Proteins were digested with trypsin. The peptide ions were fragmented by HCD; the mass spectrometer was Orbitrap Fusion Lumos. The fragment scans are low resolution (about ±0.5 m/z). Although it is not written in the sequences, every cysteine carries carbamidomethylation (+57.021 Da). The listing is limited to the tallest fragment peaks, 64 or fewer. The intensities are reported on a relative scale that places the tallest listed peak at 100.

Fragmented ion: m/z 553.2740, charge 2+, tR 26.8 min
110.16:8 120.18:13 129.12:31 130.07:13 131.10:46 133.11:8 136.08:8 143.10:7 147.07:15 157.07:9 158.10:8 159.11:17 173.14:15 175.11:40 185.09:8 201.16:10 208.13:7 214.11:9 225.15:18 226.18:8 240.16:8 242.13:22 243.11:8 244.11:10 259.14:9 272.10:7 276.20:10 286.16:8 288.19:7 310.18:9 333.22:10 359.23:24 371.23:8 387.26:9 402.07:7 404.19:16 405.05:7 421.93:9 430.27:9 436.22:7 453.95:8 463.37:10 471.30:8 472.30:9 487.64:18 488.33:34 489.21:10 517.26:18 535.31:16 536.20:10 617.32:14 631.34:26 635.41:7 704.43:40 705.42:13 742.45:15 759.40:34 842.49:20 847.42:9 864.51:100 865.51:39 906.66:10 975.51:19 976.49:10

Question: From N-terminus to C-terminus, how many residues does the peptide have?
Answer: Residues: 9.

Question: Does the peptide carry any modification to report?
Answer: None.

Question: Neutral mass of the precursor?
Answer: It is 1104.533 Da, since (m/z − 1.00728) × 2 gives that value.

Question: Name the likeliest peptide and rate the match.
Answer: LQCSEEALR
Confidence in the match: high, 99%
Next best: none close

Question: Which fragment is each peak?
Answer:
175.11 y1
288.19 y2
359.23 y3
488.33 y4
617.32 y5
704.43 y6
864.51 y7
242.13 b2
402.07 b3
157.07 y1-H2O
225.15 b2-NH3
214.11 a2
705.42 y6 M+1
865.51 y7 M+1

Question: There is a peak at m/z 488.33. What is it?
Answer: The signal at m/z 488.33 is annotated y4: the last 4 residues (EALR), charge 1+.

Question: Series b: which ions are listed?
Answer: b2 and b3.

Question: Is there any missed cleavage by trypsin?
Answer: Missed cleavages: none.